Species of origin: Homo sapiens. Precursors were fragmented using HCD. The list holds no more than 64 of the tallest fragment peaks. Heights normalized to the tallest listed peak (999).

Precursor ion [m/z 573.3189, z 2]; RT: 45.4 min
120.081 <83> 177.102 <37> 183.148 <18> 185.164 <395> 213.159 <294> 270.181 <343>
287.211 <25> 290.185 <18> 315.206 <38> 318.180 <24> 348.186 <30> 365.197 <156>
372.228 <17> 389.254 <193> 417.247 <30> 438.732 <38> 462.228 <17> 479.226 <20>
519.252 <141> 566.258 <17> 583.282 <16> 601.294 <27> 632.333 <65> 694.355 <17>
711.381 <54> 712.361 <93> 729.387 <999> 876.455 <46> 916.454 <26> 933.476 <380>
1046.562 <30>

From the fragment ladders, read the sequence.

Precursor record: m/z 573.3189 | charge 2+ | neutral mass 1144.623 Da.

We read the y series from the C-terminus, starting from water plus a proton (19.018):
y? 348.186: +329.168 = an unread stretch
y? 462.228: +114.042 = N
y? 519.252: +57.024 = G
y? 632.333: +113.081 = L/I
y? 729.387: +97.054 = P
y? 876.455: +147.068 = F
y? 933.476: +57.021 = G
y? 1046.562: +113.086 = L/I
From the last y ion to the whole peptide (MH+): 99.07 = V

In the b series, reading runs from the N-terminus and begins at a proton (1.007):
b2 213.159: +212.152 = perhaps L/I + V (order unknown)
b3 270.181: +57.022 = G
b4 417.247: +147.066 = F

Sequence with mass gaps: VLGFPLGN{329.168}. L = Leu or Ile.

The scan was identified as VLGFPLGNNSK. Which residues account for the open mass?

NSK accounts for the 329.168 gap (calc. 329.170).
Its calculated mass is 1144.624 Da, and the precursor gives 1144.623.

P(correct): 0.99
Peak identities: 120.081 [Imm-F] | 185.164 [a2] | 213.159 [b2] | 270.181 [b3] | 318.180 [int. LGF] | 348.186 [y3] | 365.197 [y7^2+] | 389.254 [a4] | 417.247 [b4] | 438.732 [y8^2+] | 462.228 [y4] | 519.252 [y5] | 583.282 [int. PLGNNS] | 632.333 [y6] | 711.381 [y7-H2O] | 712.361 [y7-NH3] | 729.387 [y7] | 876.455 [y8] | 916.454 [y9-NH3] | 933.476 [y9] | 1046.562 [y10]